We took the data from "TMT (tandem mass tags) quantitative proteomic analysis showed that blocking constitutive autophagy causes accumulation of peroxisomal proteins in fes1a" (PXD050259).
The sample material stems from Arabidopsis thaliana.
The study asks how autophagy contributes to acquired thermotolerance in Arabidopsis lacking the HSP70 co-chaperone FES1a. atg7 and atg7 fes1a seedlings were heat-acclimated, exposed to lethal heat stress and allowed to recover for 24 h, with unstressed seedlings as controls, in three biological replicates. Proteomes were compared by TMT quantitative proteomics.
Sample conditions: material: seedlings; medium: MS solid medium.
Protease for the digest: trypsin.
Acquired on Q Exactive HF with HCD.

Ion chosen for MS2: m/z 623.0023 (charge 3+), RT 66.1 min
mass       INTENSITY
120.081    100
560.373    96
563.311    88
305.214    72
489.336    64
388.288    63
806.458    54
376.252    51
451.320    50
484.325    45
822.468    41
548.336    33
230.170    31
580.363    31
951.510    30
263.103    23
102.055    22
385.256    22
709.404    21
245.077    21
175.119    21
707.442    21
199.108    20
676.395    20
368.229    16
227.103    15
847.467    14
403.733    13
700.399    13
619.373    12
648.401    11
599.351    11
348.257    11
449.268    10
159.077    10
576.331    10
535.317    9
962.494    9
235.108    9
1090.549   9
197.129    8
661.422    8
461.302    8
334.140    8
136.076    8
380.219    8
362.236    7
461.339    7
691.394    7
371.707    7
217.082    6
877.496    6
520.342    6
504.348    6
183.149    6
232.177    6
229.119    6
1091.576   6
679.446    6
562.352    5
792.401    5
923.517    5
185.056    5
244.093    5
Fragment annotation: 120.081 is immonium F, 175.119 is y1, 244.093 is int(GAD), 305.214 is tag ion, 334.140 is int(ADF), 362.236 is b1, 368.229 is y3-NH3, 385.256 is y3, 449.268 is b2, 484.325 is y4, 535.317 is a3, 563.311 is b3, 599.351 is y5, 648.401 is a4, 676.395 is b4, 700.399 is y6, 847.467 is y7, 962.494 is y8, 1090.549 is y10
Call: [+304.2071]-GSNITGADFTDVPLR
Est. probability: 0.99
Molecular formula: C75[13C]7H132N20[15N]2O27; Calculated monoisotopic mass: 1865.9808 Da; Precursor error: +2.3 ppm; Matched intensity: 36%; Bond coverage: 12 of 14; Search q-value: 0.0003; Order not shown by the fragments: G6-A7, P13-L14
Likely also present: [+304.2071]-AIAFDEIDK[+304.2071]APEEK[+304.2071] (4+, m/z 622.86): 451.320 is y1, 489.336 is b2, 560.373 is b3, 580.363 is y2, 707.442 is b4, 709.404 is y3, 806.458 is y4, 822.468 is b5, 877.496 is y5, 951.510 is b6